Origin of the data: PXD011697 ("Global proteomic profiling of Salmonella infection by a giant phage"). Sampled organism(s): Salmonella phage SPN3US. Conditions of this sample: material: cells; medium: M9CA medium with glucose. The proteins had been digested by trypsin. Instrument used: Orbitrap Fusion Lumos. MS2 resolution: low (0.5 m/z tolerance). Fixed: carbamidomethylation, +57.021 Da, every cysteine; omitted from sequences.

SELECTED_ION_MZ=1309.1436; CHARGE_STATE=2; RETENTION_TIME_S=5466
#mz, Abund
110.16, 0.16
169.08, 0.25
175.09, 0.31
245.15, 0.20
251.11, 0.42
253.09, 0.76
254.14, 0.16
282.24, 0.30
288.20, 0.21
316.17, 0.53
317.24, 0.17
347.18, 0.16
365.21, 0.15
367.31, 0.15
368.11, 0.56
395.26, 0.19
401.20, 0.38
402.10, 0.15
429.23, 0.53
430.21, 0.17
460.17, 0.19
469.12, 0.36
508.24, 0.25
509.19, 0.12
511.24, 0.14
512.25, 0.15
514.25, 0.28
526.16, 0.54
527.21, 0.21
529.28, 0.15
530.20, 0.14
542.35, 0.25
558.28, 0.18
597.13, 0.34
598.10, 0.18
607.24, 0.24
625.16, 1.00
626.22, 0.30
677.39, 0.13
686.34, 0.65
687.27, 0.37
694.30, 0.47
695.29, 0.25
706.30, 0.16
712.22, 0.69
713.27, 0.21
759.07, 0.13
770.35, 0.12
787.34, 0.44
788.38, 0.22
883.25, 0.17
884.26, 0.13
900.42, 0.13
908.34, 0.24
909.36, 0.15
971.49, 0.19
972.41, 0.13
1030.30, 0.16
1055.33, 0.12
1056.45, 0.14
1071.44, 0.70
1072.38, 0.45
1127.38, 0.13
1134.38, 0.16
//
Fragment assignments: none made
Proposed sequence: unassigned